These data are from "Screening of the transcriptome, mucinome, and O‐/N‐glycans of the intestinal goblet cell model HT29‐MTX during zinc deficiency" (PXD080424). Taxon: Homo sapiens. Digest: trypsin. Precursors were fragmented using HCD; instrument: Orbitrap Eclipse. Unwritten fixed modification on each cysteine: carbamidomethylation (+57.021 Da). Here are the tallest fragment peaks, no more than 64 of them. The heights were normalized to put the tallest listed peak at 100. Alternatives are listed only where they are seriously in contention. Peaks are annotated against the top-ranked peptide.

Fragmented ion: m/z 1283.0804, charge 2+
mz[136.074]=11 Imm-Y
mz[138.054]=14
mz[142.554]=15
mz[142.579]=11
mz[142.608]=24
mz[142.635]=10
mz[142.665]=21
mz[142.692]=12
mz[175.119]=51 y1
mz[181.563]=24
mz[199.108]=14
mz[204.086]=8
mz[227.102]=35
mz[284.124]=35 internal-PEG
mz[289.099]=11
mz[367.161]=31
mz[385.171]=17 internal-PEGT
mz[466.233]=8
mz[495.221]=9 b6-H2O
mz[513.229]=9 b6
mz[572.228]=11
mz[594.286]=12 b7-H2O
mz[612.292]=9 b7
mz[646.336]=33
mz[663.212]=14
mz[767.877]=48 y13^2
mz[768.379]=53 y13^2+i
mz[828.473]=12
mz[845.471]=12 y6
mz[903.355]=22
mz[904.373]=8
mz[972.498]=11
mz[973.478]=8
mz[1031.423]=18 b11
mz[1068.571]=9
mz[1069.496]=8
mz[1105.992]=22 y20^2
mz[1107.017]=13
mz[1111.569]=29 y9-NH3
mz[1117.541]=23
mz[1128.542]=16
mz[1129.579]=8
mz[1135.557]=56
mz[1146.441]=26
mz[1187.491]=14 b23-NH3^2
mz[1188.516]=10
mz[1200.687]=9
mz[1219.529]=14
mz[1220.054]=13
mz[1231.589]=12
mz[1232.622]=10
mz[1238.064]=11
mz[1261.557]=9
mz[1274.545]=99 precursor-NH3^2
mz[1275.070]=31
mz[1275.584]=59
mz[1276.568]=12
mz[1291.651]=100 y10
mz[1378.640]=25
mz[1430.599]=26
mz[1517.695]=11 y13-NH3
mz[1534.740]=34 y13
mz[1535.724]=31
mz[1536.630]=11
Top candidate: GAPEGTVCGSDGADYPGECQLLRR
Chance of being right: 0.90
Molecular formula: C104H165N33O39S2; Calculated monoisotopic mass: 2564.1384 Da; Explained intensity: 43%; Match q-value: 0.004; Source protein: Agrin (AGRN, O00468); Measured neutral mass: 2564.146 Da; Order not shown by the fragments: G1-E4, G5-T6, C8-D11, G12-D14, Y15-E18, C19-R23